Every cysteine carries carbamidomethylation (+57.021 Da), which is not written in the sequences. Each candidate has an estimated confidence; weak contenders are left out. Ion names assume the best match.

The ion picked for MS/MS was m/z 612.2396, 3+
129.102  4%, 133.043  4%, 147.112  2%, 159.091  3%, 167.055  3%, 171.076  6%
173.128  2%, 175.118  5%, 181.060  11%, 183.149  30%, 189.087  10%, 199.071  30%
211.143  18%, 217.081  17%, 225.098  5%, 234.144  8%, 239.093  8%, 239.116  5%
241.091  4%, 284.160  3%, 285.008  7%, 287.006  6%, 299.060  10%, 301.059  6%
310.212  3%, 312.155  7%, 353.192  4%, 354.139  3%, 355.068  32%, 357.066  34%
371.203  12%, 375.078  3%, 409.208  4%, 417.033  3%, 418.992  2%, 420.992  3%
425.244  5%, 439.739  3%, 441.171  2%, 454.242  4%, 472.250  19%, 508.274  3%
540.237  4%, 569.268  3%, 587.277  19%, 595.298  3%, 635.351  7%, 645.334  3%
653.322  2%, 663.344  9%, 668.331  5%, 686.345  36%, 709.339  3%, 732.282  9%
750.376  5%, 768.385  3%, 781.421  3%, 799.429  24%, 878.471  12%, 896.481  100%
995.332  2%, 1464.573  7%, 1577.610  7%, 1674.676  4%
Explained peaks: 175.118 = y1 +R | 595.298 = y4 +FSW | 709.339 = y5 +N | 732.282 = y11++ | 1577.610 = y12 +N | 1674.676 = y13 +P | 995.332 = b8 | 133.043 = a1 | 159.091 = imm(W)
Assignment: CPNPTCENMNFSWR and a sodium ion in place of a proton (+21.982 Da), position not fixed by the fragments
Certainty: 40%
Close rivals: anything else [60%]

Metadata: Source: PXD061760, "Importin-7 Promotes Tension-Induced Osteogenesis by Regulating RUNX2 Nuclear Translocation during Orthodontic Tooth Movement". Organism of origin: Rattus norvegicus. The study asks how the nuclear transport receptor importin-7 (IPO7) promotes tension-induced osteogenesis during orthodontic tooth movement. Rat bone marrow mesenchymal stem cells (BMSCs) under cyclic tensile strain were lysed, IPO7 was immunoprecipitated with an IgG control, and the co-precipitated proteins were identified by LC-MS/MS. Sample details: material: bone marrow mesenchymal stem cells (lysate); pull-down: anti-IPO7 antibody; extract: immunoprecipitate. Digest: trypsin. Mass spectrometer used: Q Exactive. Fragments with a clear isotope pattern were recalculated as singly charged ions.